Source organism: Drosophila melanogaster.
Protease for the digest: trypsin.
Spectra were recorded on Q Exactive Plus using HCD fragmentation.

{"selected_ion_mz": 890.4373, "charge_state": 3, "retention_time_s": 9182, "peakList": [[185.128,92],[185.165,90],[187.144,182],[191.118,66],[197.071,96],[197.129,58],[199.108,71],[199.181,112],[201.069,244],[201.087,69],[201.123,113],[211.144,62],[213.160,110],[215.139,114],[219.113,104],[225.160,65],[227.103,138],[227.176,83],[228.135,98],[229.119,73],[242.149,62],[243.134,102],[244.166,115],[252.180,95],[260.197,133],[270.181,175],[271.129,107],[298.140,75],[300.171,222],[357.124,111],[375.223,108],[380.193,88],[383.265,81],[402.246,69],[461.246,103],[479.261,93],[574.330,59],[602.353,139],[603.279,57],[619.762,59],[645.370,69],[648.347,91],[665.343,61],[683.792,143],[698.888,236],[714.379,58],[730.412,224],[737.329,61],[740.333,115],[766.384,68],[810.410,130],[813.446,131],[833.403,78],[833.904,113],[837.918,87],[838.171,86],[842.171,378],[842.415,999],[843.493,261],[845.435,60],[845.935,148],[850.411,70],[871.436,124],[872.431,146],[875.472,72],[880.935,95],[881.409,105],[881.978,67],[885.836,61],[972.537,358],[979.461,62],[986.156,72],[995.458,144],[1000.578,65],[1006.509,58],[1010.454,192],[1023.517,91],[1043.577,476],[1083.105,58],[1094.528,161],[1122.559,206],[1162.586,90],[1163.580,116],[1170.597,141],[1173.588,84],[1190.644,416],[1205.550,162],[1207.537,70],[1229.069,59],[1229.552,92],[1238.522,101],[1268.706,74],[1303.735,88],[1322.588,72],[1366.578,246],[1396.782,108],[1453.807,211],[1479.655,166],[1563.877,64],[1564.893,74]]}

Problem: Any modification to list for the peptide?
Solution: Yes, modified as follows: N-ethylmaleimide on C9.

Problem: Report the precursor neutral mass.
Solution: 2668.290 Da [(m/z − 1.00728) × 3].

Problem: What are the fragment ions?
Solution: 260.197 [y2+ +IK]; 375.223 [y3+ +D]; 602.353 [y5+ +NL]; 730.412 [y6+ +Q]; 843.493 [y7+ +L]; 972.537 [y8+ +E]; 1043.577 [y9+ +A]; 1190.644 [y10+ +F]; 1303.735 [y11+ +L]; 243.134 [b2+ +EL]; 380.193 [b3+ +H]; 479.261 [b4+ +V]; 665.343 [b5+ +W]; 766.384 [b6+ +T]; 881.409 [b7+ +D]; 1010.454 [b8+ +E]; 1238.522 [b9+ +C[+125.0477]]; 619.762 [b9++]; 1366.578 [b10+ +Q]; 683.792 [b10++]; 1479.655 [b11+ +L]; 740.333 [b11++]; 1205.550 [b19++]; 461.246 [b4-H2O+]; 215.139 [a2+]

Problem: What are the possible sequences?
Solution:
1. ELHVWTDEC[+125.0477]QLFAELQNLDIK (prob. 98%)

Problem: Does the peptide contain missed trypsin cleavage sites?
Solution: None present.